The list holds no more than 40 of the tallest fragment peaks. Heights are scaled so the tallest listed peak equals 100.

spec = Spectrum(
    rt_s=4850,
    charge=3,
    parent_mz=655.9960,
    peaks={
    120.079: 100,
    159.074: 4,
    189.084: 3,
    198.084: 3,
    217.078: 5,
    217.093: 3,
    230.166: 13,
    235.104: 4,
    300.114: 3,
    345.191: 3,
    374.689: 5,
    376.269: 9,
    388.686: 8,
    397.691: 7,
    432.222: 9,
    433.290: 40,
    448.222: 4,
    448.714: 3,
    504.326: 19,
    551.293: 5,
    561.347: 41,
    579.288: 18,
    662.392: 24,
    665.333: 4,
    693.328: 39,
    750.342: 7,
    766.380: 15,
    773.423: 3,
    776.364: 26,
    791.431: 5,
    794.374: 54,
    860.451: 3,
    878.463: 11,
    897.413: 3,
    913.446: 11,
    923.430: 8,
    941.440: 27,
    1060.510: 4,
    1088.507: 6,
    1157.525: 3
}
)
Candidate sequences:
1) [TMT6plex]-DSFNTFFSETGAGK[TMT6plex] (prob. 99%)
Modifications: a TMT 6/10/11-plex tag on the N-terminus and a TMT 6/10/11-plex tag on K14
Molecular formula: C83[13C]8H134N18[15N]2O28
Matched intensity: 92%
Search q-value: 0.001
Observed mass: 1964.966 Da
Assignments: 376.269 y(1)+, 433.290 y(2)+, 504.326 y(3)+, 561.347 y(4)+, 662.392 y(5)+, 791.431 y(6)+, 878.463 y(7)+, 345.191 b(1)+, 432.222 b(2)+, 579.288 b(3)+, 693.328 b(4)+, 794.374 b(5)+, 941.440 b(6)+, 1088.507 b(7)+, 773.423 y(6)-H2O+, 860.451 y(7)-H2O+, 776.364 b(5)-H2O+, 923.430 b(6)-H2O+, 1157.525 b(8)-H2O+, 551.293 a(3)+, 665.333 a(4)+, 766.380 a(5)+, 913.446 a(6)+, 1060.510 a(7)+, 159.074 int TG, 189.084 int SE-CO, 217.078 int SE, 217.093 int SF-H2O, 235.104 int SF, 120.079 immonium F, 230.166 tag ion

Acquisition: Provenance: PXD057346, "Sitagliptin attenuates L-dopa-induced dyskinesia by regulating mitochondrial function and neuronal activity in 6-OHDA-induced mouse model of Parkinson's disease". Sample origin: Mus musculus. Sample details: run type: fraction series; material: striatum; mixed conditions: vehicle + L-dopa and sitagliptin + L-dopa; fraction: fraction 03. Peptides were generated by digestion with trypsin. Mass spectrometer Orbitrap Exploris 240, fragmentation HCD.